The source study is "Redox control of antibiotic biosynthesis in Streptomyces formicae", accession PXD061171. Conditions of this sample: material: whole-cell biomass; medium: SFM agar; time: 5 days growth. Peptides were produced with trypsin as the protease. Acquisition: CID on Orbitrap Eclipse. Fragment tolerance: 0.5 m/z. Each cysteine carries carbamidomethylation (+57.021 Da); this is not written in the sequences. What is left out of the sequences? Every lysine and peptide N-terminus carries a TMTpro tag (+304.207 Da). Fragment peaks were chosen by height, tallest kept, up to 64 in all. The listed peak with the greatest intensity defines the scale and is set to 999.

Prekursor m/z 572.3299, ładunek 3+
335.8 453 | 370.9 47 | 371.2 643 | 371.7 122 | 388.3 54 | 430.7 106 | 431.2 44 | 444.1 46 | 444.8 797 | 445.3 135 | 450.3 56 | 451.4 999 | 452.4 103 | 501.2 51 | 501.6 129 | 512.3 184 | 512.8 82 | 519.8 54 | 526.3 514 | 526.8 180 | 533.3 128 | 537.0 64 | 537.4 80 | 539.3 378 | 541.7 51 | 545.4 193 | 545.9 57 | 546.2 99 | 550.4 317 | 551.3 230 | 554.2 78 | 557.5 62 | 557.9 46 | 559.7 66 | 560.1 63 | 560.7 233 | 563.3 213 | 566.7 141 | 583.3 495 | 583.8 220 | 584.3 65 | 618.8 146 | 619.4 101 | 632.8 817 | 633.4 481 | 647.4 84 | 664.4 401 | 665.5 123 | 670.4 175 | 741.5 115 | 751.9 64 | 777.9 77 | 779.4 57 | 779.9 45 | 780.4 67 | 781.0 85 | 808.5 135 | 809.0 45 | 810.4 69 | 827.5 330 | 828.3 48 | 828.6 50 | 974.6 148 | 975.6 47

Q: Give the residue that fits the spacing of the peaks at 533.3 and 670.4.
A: Spacing 137.1 -> histidine (H), residue mass 137.1.

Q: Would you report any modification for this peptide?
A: The answer is no.

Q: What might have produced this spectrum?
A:
* VEHAFYNVK: 99%

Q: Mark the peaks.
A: y1 (451.4), b8++ (632.8), b5++ (444.8), b4++ (371.2), b6++ (526.3), b7++ (583.3), b3++ (335.8), y3 (664.4), y4 (827.5), y2 (550.4), b3 (670.4), y5 (974.6), precursor-H2O+++ (566.7), b2 (533.3), y3 isotope (665.5), b4 (741.5), y1 isotope (452.4), y3-NH3 or y8-H2O++ (647.4), y5 isotope (975.6)